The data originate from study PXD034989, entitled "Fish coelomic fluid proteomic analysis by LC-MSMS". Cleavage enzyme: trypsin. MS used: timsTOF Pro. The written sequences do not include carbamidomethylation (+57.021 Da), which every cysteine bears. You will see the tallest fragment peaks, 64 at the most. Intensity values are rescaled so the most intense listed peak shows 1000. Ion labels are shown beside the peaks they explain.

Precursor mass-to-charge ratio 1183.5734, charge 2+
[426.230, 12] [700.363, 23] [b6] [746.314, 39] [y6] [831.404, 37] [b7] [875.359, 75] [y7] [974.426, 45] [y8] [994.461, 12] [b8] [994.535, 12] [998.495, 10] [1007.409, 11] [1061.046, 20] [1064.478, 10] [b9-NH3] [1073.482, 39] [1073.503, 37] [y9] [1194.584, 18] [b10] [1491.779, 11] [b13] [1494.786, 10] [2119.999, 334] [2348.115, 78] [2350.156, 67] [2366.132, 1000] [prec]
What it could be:
  LVPFDQMYSLVVVEDNNNNR - 0.90
Modified residues: none | Theoretical neutral mass: 2365.1372 Da | Precursor mass error: -2.1 ppm | Share of listed intensity explained: 69% | Bonds covered: 8 of 19 | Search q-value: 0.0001 | From protein: Alpha-2-macroglobulin-like protein 1 (LOC113057409, A0A6P6L7T1)